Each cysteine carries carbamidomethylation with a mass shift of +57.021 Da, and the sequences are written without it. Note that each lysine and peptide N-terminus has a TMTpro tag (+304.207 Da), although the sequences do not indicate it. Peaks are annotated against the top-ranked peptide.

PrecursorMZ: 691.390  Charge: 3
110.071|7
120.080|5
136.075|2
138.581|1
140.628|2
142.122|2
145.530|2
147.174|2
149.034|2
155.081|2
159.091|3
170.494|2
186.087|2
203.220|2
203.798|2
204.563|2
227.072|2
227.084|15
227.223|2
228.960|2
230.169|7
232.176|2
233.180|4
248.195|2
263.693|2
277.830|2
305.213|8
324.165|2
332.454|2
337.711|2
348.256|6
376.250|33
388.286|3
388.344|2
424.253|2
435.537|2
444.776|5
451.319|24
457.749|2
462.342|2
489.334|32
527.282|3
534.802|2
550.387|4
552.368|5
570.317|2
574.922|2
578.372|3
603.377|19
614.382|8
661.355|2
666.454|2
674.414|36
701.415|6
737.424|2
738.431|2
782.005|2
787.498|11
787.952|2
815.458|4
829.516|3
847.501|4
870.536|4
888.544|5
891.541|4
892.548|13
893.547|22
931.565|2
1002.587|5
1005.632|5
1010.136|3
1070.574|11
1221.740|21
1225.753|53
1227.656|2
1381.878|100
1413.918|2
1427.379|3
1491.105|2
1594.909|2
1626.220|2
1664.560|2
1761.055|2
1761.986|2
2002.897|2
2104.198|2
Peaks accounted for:
- 136.08: imm. Y
- 305.21: whole tag
- 348.26: a1
- 376.25: b1
- 451.32: y1
- 489.33: b2
- 527.28: y7-NH3++
- 603.38: b3
- 614.38: y2
- 674.41: b4
- 701.42: y3
- 787.50: b5
- 815.46: y4
- 870.54: b6-H2O
- 888.54: b6
- 1002.59: b7
- 1070.57: y7
Candidates:
- ALNAITNPGTNSYK - toss-up
- ALNALTNPGTNSYK - toss-up
Precursor neutral mass: 2071.148 Da

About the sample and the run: Protease for the digest: trypsin. Instrument for these spectra: Orbitrap Exploris 480. These are deconvoluted peaks, so an ion of higher charge, the precursor included, can appear at its 1+ m/z.